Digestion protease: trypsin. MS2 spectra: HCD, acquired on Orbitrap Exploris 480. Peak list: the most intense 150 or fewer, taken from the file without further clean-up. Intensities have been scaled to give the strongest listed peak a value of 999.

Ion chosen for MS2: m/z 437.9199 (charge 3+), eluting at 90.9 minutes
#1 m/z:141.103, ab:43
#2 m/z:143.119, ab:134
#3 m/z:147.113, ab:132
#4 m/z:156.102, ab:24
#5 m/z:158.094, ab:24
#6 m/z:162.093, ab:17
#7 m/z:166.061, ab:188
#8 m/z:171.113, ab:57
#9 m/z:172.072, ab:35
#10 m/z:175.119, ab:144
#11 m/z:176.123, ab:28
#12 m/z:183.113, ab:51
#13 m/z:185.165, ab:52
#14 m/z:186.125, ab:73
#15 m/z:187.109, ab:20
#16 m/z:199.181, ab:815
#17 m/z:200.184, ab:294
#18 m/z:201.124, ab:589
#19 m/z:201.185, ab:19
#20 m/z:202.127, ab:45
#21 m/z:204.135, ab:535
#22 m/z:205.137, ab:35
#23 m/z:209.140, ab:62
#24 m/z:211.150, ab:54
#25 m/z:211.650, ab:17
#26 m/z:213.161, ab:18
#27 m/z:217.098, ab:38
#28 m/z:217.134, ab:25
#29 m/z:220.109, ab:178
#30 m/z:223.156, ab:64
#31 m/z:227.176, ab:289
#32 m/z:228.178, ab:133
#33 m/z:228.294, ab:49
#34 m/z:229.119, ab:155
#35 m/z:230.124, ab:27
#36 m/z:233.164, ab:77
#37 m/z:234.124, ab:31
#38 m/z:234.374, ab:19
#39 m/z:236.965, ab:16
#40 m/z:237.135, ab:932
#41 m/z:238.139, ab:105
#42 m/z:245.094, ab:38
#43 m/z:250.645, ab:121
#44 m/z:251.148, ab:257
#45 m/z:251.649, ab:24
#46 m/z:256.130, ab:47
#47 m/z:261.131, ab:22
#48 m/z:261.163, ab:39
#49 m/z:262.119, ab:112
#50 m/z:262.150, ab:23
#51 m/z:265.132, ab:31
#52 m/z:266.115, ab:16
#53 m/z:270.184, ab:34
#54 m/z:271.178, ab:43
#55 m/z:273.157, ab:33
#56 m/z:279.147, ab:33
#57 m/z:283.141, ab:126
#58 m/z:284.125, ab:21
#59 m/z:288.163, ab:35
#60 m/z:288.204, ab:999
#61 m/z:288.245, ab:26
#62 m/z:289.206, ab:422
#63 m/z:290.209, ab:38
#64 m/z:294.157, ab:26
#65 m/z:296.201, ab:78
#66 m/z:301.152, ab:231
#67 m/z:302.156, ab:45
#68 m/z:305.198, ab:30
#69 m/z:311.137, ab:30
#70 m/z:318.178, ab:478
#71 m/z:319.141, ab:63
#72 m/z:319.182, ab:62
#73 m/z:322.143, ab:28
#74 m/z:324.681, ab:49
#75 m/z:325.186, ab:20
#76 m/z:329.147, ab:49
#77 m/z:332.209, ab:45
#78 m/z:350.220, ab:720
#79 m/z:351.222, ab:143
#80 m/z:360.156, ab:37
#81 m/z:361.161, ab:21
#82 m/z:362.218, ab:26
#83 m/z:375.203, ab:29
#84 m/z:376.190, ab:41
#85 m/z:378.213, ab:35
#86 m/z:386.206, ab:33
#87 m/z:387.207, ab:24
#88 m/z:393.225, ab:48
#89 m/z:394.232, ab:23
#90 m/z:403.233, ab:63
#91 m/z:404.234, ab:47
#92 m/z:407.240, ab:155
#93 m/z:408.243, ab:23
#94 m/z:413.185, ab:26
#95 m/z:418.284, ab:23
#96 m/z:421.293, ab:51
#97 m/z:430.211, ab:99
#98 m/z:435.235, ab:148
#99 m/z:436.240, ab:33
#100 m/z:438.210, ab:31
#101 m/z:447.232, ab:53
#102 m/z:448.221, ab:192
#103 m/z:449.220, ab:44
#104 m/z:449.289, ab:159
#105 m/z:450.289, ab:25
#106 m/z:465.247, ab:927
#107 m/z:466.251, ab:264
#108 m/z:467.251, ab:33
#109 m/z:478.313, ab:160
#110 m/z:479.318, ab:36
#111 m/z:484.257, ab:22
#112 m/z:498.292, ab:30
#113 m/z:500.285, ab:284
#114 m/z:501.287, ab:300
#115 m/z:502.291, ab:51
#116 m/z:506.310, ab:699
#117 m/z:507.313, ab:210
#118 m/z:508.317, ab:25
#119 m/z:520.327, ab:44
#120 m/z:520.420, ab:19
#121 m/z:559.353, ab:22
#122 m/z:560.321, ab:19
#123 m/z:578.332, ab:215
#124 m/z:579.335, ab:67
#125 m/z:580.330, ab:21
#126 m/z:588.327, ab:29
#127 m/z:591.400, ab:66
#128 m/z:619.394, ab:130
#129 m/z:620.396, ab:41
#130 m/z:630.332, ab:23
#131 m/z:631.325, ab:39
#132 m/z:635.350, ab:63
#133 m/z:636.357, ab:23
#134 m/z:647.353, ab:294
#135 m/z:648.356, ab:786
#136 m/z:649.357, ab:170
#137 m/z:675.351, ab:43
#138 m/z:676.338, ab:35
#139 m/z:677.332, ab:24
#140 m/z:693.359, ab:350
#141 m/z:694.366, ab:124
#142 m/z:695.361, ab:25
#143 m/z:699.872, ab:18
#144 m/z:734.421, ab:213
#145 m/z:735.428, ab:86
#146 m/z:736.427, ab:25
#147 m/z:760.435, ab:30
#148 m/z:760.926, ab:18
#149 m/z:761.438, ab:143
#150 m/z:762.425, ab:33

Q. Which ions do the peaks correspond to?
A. 147.113 (y1 +K) | 204.135 (y2 +G) | 318.178 (y3 +N) | 465.247 (y4 +F) | 578.332 (y5 +I) | 693.359 (y6 +D) | 237.135 (b2 +VH) | 350.220 (b3 +L) | 449.289 (b4 +V) | 506.310 (b5 +G) | 619.394 (b6 +I) | 734.421 (b7 +D) | 186.125 (y2-H2O) | 187.109 (y2-NH3) | 301.152 (y3-NH3) | 448.221 (y4-NH3) | 675.351 (y6-H2O) | 676.338 (y6-NH3) | 332.209 (b3-H2O) | 209.140 (a2) | 421.293 (a4) | 478.313 (a5) | 591.400 (a6) | 143.119 (internal GI-CO) | 171.113 (internal GI) | 172.072 (internal NG) | 185.165 (internal LV-CO) | 201.124 (internal ID-CO) | 213.161 (internal LV) | 229.119 (internal ID) | 233.164 (internal IF-CO) | 234.124 (internal FN-CO) | 261.163 (internal IF) | 262.119 (internal FN) | 270.184 (internal LVG) | 319.141 (internal FNG) | 375.203 (internal IFN) | 376.190 (internal DIF) | 407.240 (internal HLVG) | 202.127 (internal ID-CO iso1) | 205.137 (y2 iso1) | 230.124 (internal ID iso1) | 238.139 (b2 iso1) | 302.156 (y3-NH3 iso1) | 319.182 (y3 iso1) | 351.222 (b3 iso1) | 408.243 (internal HLVG iso1) | 449.220 (y4-NH3 iso1) | 450.289 (b4 iso1) | 466.251 (y4 iso1) | 467.251 (y4 iso2) | 479.318 (a5 iso1) | 507.313 (b5 iso1) | 508.317 (b5 iso2) | 579.335 (y5 iso1) | 620.396 (b6 iso1) | 694.366 (y6 iso1) | 735.428 (b7 iso1) | 736.427 (b7 iso2)

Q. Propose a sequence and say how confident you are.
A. VHLVGIDIFNGK, high, 99%

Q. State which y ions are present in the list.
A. y1, y2, y3, y4, y5 and y6.

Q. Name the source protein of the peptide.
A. Eukaryotic translation initiation factor 5A (eIF5A, Q4F863), residues 58 to 69.